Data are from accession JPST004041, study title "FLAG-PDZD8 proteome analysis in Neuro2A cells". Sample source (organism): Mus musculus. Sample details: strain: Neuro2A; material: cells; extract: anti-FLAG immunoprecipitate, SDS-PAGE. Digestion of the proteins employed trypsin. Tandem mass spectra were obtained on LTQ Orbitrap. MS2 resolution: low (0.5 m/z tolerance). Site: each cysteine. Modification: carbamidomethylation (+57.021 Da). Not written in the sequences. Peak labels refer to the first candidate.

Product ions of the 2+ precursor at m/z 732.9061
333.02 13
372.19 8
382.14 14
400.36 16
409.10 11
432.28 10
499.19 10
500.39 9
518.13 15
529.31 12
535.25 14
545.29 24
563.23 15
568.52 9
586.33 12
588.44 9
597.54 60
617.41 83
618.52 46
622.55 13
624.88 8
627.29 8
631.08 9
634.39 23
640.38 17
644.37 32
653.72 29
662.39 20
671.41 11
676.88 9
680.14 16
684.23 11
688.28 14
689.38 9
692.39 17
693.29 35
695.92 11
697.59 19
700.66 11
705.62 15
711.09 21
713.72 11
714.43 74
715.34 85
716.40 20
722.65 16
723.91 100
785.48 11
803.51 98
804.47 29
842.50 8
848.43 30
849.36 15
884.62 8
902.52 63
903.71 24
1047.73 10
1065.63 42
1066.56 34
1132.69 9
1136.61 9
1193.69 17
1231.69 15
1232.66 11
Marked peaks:
ion	m/z
a5	372.19
b5	400.36
y4	432.28
a6	535.25
b6-H2O	545.29
b6	563.23
y12++	597.54
y6	617.41
a7	634.39
b7-H2O	644.37
b7	662.39
b8-H2O or y7-NH3	715.34
precursor-H2O++	723.91
y8-H2O	785.48
y8	803.51
y8 M+1	804.47
b9	848.43
b9 M+1	849.36
y9-H2O	884.62
y9	902.52
y9 M+1	903.71
y10	1065.63
y10 M+1	1066.56
b12	1132.69
y11	1136.61
y12	1193.69
b13	1231.69
b13 M+1	1232.66
Suggested sequence: TGIGAYVAN[Deamidated]GKVVSK (0.98)
Chemical formula: C65H109N17O21
Precursor error: -0.5 ppm
Cleavages seen: 9 of 14
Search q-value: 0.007
Order taken from the database: T1-I3, A8-N9, G10-K11, S14-K15